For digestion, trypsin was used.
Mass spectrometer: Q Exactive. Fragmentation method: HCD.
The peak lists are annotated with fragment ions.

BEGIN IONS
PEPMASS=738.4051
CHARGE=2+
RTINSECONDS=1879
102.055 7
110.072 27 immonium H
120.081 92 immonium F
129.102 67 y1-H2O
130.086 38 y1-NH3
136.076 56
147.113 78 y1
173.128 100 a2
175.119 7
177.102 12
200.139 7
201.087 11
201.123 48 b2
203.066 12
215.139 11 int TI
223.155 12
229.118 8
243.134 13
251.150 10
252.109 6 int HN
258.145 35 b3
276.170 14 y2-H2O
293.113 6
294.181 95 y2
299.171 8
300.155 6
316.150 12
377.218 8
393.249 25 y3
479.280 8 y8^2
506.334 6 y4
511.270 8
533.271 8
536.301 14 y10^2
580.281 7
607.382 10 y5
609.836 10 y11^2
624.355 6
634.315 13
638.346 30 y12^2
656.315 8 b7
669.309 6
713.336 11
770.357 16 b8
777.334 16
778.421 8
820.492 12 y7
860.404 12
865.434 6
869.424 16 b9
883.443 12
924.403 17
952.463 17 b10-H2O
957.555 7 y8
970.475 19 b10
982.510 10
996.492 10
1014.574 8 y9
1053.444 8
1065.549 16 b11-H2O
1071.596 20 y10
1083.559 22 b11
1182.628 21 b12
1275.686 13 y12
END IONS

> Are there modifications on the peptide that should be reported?
No, none.

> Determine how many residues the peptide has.
14 residues in total.

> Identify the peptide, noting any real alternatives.
SLGFGGHNVTIVFK - 99%

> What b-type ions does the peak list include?
b2, b3, b7, b8, b9, b10, b11 and b12.

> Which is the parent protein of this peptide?
3-oxoacyl-[acyl-carrier-protein] synthase 2 (Cthe_0932, A3DDY7, Acetivibrio thermocellus), residues 395 to 408.

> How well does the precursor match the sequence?
+1.6 ppm, based on a calculated m/z of 738.4039.